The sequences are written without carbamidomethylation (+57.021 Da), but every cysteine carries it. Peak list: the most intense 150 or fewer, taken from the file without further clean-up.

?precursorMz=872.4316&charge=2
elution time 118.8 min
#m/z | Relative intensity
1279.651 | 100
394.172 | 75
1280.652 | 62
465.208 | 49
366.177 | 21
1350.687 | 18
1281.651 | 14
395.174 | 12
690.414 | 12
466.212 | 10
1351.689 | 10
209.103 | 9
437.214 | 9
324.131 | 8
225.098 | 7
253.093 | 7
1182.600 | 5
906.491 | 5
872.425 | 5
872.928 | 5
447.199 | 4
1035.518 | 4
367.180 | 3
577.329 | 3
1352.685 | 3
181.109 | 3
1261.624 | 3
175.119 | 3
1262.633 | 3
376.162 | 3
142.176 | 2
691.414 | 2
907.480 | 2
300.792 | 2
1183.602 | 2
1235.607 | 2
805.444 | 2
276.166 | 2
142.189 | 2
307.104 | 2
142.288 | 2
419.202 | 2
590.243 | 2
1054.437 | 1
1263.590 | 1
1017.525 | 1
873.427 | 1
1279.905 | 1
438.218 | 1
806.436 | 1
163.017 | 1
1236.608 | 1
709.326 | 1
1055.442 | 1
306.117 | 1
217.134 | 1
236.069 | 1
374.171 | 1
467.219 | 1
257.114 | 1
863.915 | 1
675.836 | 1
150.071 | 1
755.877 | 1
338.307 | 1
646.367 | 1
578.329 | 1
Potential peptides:
- (+42.01)-VDHAPFETDISTLTR [confident, 99%]
PTMs: acetylation on the N-terminus
Monoisotopic mass: 1742.8475 Da
Precursor mass error: +0.6 ppm
Explained intensity: 93%
Bond coverage: 11 of 14
Species: Rattus norvegicus
Measured neutral mass: 1742.849 Da
Order not fixed by the main ion series: V1-D2, S11-L13
Annotated peaks:
- 175.119: y1+
- 181.109: internal HA-CO
- 209.103: internal HA
- 225.098: internal DH-CO
- 253.093: internal DH
- 257.114: b2+
- 276.166: y2+
- 324.131: internal DHA
- 366.177: a3+
- 367.180: a3+ 13C
- 374.171: internal PFE
- 376.162: b3-H2O+
- 394.172: b3+
- 395.174: b3+ 13C
- 437.214: a4+
- 438.218: a4+ 13C
- 447.199: b4-H2O+
- 465.208: b4+
- 466.212: b4+ 13C
- 467.219: b4+ 13C2
- 577.329: y5+
- 578.329: y5+ 13C
- 590.243: internal PFETD
- 690.414: y6+
- 691.414: y6+ 13C
- 709.326: b6+
- 805.444: y7+
- 863.915: precursor-NH3++
- 872.425: precursor++
- 872.928: precursor++ 13C
- 873.427: precursor++ 13C2
- 906.491: y8+
- 1017.525: y9-H2O+
- 1054.437: b9+
- 1055.442: b9+ 13C
- 1182.600: y10+
- 1183.602: y10+ 13C
- 1279.651: y11+
- 1280.652: y11+ 13C
- 1281.651: y11+ 13C2
- 1350.687: y12+
- 1351.689: y12+ 13C
- 1352.685: y12+ 13C2

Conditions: This sample is of Rattus norvegicus origin. Digestion: trypsin. MS instrument: Q Exactive | fragmentation: HCD.